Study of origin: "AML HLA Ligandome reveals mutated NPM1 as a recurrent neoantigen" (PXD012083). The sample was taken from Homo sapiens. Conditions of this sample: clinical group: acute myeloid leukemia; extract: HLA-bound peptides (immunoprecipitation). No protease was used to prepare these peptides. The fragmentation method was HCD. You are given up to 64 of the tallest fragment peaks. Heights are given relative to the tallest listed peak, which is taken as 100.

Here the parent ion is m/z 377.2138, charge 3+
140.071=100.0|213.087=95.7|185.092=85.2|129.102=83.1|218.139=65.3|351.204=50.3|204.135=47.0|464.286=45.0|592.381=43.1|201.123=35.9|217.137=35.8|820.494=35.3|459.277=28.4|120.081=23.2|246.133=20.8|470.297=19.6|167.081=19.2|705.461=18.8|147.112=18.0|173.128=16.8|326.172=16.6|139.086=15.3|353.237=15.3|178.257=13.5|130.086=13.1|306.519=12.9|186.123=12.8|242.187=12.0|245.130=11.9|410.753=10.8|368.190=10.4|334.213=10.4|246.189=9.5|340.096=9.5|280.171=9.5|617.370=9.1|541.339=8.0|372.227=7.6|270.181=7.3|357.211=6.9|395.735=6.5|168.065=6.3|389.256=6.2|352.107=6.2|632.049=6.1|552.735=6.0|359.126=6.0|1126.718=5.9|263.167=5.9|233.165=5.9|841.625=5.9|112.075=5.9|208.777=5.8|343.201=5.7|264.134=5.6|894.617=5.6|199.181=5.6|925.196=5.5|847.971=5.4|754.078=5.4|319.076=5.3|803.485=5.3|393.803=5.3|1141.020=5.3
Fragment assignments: [(147.11, "y_1"), (204.14, "y_2"), (351.20, "y_3"), (464.29, "y_4"), (592.38, "y_5"), (705.46, "y_6"), (353.24, "y_6(2+)"), (129.10, "y_1-H2O"), (130.09, "y_1-NH3"), (186.12, "y_2-H2O"), (389.26, "internal KLF"), (120.08, "imm. F")]
Suggested sequence: SSSYLKLFGK
Conf.: 99%
Modified residues: none | Calculated mass: 1128.6179 Da | Precursor error: +1.5 ppm | Matched intensity: 30% | Protein match: Bridge-like lipid transfer protein family member 1 (BLTP1, Q2LD37) | Species: Homo sapiens | Observed mass: 1128.620 Da